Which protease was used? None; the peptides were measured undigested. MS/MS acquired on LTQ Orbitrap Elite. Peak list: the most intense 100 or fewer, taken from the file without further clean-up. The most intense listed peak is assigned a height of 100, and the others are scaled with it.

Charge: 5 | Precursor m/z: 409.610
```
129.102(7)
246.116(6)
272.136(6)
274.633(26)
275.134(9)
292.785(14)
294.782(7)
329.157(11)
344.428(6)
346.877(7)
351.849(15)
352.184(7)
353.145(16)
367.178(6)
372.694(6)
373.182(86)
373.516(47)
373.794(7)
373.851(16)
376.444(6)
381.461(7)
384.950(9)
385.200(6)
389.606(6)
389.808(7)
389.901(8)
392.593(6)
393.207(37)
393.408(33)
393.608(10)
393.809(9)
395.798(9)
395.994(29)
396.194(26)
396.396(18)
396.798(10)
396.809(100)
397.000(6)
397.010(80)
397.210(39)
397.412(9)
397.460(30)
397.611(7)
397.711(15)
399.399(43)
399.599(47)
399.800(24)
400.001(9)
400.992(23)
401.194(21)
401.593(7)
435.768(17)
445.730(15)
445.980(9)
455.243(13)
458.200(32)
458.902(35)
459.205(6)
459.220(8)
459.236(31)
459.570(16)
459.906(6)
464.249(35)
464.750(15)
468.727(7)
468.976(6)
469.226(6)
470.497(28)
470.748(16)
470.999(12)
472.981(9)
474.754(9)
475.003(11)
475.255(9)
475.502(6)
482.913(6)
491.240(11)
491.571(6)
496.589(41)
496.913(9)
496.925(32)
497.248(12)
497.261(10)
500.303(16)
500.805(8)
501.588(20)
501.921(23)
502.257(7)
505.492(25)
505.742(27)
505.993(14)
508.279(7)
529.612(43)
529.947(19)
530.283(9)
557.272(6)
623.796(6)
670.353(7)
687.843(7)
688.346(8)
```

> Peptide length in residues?
It has 17 residues.

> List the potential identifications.
RDGEVIKESKQEHKDVM[Oxidation]
ID confidence: 0.98
Next best: none in contention

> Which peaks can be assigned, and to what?
m/z 272.14: b2
m/z 329.16: b3
m/z 373.18: y9^3
m/z 373.52: y9^3 isotope
m/z 373.85: y9^3 2nd isotope
m/z 396.81: p-CH4SO^5
m/z 397.01: p-CH4SO^5 isotope
m/z 397.21: p-CH4SO^5 2nd isotope
m/z 397.41: p-CH4SO^5 3rd isotope
m/z 455.24: b8-H2O^2
m/z 458.20: b4
m/z 459.21: b4 isotope
m/z 464.25: b8^2
m/z 464.75: b8^2 isotope
m/z 496.59: y12^3
m/z 496.93: y12^3 isotope
m/z 497.26: y12^3 2nd isotope
m/z 529.61: y13^3
m/z 529.95: y13^3 isotope
m/z 530.28: y13^3 2nd isotope
m/z 557.27: b5
m/z 623.80: y10^2
m/z 670.35: b6
m/z 687.84: y11^2
m/z 688.35: y11^2 isotope

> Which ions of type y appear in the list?
y9, y10, y11, y12 and y13.